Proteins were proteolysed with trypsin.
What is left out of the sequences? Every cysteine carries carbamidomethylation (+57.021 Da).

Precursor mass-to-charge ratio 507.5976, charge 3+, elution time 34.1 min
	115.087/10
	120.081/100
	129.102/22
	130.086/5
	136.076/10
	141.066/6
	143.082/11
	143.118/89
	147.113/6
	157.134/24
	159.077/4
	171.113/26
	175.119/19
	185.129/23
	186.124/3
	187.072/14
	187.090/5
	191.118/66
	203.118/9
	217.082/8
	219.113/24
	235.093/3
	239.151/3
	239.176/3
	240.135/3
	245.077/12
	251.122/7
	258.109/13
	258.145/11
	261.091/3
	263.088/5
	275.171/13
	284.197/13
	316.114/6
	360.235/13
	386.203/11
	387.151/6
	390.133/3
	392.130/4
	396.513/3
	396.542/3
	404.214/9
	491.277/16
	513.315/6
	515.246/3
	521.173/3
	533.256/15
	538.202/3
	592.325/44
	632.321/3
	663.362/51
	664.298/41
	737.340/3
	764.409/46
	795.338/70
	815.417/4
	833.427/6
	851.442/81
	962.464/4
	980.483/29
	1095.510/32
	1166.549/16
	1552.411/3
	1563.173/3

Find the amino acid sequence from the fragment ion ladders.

Precursor m/z = 507.5976, charge = 3+, neutral mass = 1519.771 Da.

Series: y; read from: C-terminus; start: water plus a proton (19.018):
y1 175.119: +156.101 = R
y3 360.235: +185.116 = maybe G + K; order not shown
y4 491.277: +131.042 = M
y5 592.325: +101.048 = T
y6 663.362: +71.037 = A
y7 764.409: +101.047 = T
y8 851.442: +87.033 = S
y9 980.483: +129.041 = E
y10 1095.510: +115.027 = D
y11 1166.549: +71.039 = A
Remaining mass between the last y ion and MH+: 354.23 = an unresolved gap

From a start of one proton (1.007), the b ions read from the N-terminal end:
b2 171.113: +170.106 = maybe A + V, or G + L/I; order not shown
b3 284.197: +113.084 = L/I

From b 284.197, y 1166.549 and the neutral mass: 71.04 = A

Reading, N- to C-terminus: [gap 170.106]LAADESTATM[gap 185.116]R (unresolved stretches are given as masses). Mass does not tell L from I, so L stands for either.

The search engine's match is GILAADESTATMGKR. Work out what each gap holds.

GI weighs 170.106, for the gap of 170.106.
GK weighs 185.116, for the gap of 185.116.
Whole peptide: calculated 1519.766 Da, measured 1519.771.

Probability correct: 0.99
Annotated peaks: 115.087 internal AA-CO, 143.082 internal AA, 143.118 a2, 157.134 internal LA-CO, 159.077 internal AD-CO, 171.113 b2, 175.119 y1, 185.129 internal LA, 186.124 internal GK, 187.072 internal AD, 217.082 internal ES, 245.077 internal DE, 258.109 internal AAD, 284.197 b3, 316.114 internal ADE, 360.235 y3, 387.151 internal AADE, 491.277 y4, 592.325 y5, 663.362 y6, 764.409 y7, 833.427 y8-H2O, 851.442 y8, 980.483 y9, 1095.510 y10, 1166.549 y11